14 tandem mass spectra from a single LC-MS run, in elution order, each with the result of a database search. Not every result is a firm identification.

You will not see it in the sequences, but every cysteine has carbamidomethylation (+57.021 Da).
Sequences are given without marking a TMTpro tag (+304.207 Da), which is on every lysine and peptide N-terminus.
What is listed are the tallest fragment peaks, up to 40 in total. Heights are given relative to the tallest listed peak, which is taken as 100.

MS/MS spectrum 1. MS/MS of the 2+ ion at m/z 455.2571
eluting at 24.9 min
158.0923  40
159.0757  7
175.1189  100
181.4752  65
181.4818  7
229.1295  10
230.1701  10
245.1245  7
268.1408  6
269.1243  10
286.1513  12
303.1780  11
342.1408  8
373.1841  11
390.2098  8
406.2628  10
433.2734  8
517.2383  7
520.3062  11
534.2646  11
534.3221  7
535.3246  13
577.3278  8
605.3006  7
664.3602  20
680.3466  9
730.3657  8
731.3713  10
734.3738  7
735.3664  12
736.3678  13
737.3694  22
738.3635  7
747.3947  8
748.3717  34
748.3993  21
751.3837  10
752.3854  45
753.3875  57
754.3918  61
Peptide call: AGSSGAR (85%); alternatively none of these (15%)
Backbone bonds with an ion: 6 of 6; Protein match: Phospholipid phosphatase-related protein type 4 (Plppr4, Q7TME0); Position in protein: 4-10; Residues the ladder does not order: none
Annotation: 175.1189 [y1], 158.0923 [y1-NH3], 664.3602 [b5], 286.1513 [y3-NH3], 534.2646 [y6], 373.1841 [y4-NH3], 303.1780 [y3], 520.3062 [b3], 229.1295 [y2-NH3], 390.2098 [y4], 433.2734 [b2], 517.2383 [y6-NH3]

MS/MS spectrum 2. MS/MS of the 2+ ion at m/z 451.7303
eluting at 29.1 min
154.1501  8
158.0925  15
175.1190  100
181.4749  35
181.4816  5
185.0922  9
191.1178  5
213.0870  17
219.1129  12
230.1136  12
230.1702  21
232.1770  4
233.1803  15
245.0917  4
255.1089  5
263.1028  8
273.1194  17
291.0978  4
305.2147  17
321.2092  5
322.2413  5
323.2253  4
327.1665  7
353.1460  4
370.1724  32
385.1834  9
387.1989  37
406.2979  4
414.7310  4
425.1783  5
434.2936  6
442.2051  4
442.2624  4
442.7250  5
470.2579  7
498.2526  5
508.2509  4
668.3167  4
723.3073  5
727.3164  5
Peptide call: no peptide assigned

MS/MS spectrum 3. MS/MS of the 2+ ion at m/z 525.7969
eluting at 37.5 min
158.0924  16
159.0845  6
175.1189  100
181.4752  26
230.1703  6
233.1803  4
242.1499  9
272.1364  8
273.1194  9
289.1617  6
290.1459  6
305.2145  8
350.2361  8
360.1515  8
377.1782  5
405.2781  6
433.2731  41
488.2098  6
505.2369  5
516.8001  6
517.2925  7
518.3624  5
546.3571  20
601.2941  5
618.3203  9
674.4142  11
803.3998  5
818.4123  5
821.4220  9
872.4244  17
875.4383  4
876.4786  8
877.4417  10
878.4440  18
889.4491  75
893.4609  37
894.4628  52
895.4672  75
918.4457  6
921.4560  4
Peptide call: QLSGADR (40%); alternatively none of these (60%)
Annotation: 175.1189 [y1], 433.2731 [b1], 546.3571 [b2], 158.0924 [y1-NH3], 273.1194 [y2-NH3], 618.3203 [y6], 876.4786 [b6], 305.2145 [cleaved tag], 272.1364 [y2-H2O], 488.2098 [y5-NH3], 290.1459 [y2], 405.2781 [a1], 518.3624 [a2], 601.2941 [y6-NH3], 505.2369 [y5]

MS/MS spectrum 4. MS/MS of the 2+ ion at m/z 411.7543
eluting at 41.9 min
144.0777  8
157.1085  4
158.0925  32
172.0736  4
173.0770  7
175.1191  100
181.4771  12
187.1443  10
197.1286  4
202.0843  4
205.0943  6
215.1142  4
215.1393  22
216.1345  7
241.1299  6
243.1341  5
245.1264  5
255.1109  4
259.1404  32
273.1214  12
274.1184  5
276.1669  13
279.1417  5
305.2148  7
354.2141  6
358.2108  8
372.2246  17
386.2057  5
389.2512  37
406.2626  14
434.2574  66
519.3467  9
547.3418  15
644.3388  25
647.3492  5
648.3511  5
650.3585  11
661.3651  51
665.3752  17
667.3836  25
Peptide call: unidentified

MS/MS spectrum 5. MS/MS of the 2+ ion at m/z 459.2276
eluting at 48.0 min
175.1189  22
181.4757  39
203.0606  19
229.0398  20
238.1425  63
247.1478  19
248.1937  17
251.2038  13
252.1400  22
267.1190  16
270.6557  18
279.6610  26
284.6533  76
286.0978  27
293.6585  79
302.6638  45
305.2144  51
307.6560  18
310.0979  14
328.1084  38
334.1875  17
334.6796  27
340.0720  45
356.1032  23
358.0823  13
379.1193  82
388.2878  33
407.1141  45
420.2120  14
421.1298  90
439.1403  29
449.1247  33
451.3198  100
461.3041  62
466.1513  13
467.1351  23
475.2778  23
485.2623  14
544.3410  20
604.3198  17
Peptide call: none found

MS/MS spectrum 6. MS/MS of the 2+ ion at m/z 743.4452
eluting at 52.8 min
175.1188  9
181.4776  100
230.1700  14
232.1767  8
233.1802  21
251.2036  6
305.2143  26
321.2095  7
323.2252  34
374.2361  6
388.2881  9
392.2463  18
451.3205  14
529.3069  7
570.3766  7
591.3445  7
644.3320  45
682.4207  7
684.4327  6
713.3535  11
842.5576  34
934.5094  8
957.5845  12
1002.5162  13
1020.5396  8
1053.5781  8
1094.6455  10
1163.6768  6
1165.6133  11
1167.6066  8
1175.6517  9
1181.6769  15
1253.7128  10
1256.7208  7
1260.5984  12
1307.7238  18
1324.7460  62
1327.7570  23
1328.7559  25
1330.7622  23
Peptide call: not identified

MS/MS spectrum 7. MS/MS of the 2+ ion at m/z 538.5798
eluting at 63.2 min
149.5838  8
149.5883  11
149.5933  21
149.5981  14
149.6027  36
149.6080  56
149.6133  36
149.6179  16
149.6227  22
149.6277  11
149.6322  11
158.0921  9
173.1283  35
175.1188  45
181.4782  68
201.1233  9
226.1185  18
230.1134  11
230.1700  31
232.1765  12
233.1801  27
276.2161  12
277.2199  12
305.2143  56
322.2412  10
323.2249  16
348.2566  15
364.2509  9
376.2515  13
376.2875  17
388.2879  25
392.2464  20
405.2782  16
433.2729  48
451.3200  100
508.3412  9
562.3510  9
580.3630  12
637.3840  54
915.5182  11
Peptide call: no peptide assigned

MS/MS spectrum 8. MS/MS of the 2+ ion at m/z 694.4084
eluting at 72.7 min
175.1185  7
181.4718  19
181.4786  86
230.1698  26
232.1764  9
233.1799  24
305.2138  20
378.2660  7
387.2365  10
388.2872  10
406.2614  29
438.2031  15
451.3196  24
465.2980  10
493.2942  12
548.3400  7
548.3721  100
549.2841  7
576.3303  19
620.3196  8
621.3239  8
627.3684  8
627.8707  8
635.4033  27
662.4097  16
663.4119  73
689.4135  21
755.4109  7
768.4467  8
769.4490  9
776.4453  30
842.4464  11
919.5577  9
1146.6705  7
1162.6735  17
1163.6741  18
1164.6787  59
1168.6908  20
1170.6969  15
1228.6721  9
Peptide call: TSM[Oxidation]LSPK (70%); alternatively none of these (30%)
Annotation: 548.3721 [y2], 776.4453 [b5-CH4SO], 406.2614 [b1], 635.4033 [y3], 451.3196 [y1], 689.4135 [b4-CH4SO], 305.2138 [cleaved tag], 576.3303 [b3-CH4SO], 662.4097 [prec-CH4SO++], 493.2942 [b2], 465.2980 [a2], 378.2660 [a1]

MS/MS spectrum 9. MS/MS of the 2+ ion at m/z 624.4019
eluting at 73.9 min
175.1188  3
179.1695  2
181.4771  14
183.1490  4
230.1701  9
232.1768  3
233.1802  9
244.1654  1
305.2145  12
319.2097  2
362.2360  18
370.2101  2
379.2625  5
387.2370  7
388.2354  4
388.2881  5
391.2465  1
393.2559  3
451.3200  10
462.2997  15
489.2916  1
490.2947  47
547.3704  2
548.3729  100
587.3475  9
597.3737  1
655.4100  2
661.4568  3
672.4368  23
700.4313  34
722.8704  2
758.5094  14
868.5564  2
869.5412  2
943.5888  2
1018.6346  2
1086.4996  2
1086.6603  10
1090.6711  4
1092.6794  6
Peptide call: no reliable match

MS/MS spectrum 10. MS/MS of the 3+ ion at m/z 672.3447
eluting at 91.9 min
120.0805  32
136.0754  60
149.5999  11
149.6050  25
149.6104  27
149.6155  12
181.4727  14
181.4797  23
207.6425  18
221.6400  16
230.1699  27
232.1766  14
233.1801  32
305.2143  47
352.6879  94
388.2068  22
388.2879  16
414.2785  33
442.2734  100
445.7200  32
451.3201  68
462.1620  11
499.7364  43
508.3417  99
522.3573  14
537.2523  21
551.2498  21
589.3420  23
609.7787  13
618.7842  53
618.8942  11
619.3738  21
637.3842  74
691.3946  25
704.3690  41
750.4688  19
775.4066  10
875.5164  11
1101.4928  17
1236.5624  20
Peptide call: unknown

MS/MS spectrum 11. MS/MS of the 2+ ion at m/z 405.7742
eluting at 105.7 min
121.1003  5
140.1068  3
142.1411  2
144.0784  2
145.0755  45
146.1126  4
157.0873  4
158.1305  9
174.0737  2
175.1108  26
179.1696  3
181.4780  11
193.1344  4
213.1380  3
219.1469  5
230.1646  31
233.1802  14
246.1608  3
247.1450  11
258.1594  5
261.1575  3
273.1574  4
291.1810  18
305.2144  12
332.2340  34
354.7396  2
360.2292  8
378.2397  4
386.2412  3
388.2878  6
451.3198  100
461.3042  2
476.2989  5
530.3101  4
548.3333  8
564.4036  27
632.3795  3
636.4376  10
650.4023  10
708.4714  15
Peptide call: none found

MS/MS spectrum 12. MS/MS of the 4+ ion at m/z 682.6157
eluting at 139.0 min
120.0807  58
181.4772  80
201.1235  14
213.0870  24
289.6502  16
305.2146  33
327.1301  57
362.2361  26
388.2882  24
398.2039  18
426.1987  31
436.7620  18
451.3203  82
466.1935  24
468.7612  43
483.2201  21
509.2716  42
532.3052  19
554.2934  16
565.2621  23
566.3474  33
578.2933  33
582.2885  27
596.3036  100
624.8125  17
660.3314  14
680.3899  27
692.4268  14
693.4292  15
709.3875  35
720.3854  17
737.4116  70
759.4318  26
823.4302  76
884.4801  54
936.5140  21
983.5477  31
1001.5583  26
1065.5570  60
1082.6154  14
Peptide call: unidentified

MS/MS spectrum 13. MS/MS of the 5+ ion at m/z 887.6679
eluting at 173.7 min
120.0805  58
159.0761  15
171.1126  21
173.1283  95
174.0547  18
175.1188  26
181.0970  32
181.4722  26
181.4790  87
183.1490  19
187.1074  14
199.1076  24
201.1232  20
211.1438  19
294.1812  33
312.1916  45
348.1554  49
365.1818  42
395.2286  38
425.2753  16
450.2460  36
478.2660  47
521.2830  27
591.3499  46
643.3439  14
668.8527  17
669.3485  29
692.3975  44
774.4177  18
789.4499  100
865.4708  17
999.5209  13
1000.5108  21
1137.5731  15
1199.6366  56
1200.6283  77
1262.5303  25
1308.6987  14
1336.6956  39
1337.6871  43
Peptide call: not identified

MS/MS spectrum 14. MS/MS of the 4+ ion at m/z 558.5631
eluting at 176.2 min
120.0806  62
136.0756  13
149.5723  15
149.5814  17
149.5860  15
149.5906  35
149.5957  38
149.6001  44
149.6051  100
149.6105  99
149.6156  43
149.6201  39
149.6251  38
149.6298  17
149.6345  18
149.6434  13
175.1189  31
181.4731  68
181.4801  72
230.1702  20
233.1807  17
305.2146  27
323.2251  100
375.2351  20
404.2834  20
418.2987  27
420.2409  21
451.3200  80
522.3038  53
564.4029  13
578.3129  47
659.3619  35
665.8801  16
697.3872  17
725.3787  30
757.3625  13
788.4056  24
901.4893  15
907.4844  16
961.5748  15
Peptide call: no peptide assigned

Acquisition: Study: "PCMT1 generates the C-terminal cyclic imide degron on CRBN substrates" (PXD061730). The study covers Homo sapiens and Mus musculus. Urea lysis, reduction and alkylation, methanol-chloroform precipitation, Lys-C/trypsin digestion, TMTpro 16-plex labelling, high-pH reverse-phase fractionation into 20 pooled fractions, LC-MS/MS on an Orbitrap Eclipse. Sample conditions: run type: fraction series; material: hippocampus; tmt channels: wild type and Crbn knockout mice (4 each); fraction: 14. Digested with trypsin. Mass spectrometer: Orbitrap Eclipse. Fragmentation method: HCD.